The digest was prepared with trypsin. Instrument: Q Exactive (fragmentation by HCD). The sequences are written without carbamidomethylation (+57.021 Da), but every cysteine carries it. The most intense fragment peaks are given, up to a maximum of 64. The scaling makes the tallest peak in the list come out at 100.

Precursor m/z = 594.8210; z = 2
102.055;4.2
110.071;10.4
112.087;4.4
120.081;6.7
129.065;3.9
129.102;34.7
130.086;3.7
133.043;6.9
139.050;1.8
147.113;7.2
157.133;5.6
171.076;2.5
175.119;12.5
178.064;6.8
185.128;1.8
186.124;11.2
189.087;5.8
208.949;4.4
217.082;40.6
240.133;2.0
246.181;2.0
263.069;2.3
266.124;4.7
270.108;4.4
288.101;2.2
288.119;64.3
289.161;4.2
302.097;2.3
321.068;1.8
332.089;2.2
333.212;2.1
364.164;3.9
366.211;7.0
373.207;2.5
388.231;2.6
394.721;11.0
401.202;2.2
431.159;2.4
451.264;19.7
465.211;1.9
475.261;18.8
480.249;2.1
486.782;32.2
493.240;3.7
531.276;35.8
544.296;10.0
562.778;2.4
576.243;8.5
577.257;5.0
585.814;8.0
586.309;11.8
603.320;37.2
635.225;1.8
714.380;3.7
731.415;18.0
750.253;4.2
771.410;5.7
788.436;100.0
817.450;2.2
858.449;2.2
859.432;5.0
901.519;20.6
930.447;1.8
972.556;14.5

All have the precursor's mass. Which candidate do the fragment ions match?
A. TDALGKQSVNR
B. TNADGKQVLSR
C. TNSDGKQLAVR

(A)

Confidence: almost certain, 99%
What each peak is:
788.44,y7
288.12,b3
217.08,b2
603.32,y5
486.78,y9++
901.52,y8
451.26,y8++
475.26,y4
731.42,y6
972.56,y9
175.12,y1
186.12,int GK
394.72,y7++
544.30,y10++
585.81,precursor-H2O++
366.21,y6++
189.09,a2
771.41,y7-NH3
157.13,int AL-CO
112.09,imm R-NH3
270.11,b3-H2O
289.16,y2
714.38,b7
388.23,y3
373.21,a4
401.20,b4
185.13,int AL